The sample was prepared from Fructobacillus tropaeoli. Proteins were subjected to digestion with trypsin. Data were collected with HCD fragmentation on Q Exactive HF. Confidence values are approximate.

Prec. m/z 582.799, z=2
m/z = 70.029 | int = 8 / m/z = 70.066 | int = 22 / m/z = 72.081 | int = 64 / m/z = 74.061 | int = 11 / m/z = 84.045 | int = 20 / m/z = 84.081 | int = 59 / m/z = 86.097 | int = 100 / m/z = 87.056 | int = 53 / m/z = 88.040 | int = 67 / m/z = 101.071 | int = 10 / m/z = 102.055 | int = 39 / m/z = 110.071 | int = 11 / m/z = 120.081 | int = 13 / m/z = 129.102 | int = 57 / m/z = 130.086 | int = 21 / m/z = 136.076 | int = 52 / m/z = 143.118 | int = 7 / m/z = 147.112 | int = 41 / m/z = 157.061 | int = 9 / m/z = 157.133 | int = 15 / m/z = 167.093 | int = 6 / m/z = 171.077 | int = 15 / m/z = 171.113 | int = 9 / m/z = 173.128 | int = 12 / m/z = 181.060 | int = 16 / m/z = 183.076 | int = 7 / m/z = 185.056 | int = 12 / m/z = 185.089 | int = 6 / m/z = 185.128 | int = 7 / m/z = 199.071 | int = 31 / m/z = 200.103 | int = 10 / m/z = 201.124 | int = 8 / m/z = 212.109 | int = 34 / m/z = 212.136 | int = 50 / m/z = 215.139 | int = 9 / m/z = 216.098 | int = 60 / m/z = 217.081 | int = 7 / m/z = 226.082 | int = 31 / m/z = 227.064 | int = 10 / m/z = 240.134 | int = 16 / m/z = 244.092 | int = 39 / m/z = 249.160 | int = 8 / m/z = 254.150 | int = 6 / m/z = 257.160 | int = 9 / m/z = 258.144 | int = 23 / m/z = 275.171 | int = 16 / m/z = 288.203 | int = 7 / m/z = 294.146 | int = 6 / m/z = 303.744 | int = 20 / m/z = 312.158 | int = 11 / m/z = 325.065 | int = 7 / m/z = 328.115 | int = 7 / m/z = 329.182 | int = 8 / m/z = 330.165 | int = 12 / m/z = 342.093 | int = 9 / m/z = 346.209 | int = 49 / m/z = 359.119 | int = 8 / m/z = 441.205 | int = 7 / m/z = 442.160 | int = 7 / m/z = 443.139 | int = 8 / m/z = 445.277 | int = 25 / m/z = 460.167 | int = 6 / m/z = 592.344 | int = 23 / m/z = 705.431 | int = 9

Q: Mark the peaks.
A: 72.08 is immonium V | 74.06 is immonium T | 84.05 is immonium E-H2O | 84.08 is immonium K-NH3 | 86.10 is immonium L/I | 87.06 is a1+ | 88.04 is immonium D | 101.07 is immonium Q | 102.06 is immonium E | 120.08 is immonium F | 129.10 is y1-H2O+ | 130.09 is y1-NH3+ | 143.12 is int(VA-CO) | 147.11 is y1+ | 171.11 is int(VA) | 199.07 is int(DT-H2O) | 200.10 is int(AQ) | 215.14 is int(TL) | 216.10 is a2+ | 217.08 is int(DT) | 226.08 is b2-H2O+ | 227.06 is b2-NH3+ | 244.09 is b2+ | 257.16 is y2-H2O+ | 258.14 is y2-NH3+ | 275.17 is y2+ | 329.18 is y3-NH3+ | 330.17 is int(DTL) | 342.09 is b3-NH3+ | 346.21 is y3+ | 359.12 is b3+ | 442.16 is b4-H2O+ | 443.14 is b4-NH3+ | 445.28 is y4+ | 460.17 is b4+ | 592.34 is y5+ | 705.43 is y6+

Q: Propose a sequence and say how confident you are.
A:
1. NEDTLFVAQK: 99%

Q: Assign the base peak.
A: The peak at m/z 86.097 is assigned to immonium L/I, which represents the immonium ion of leucine or isoleucine.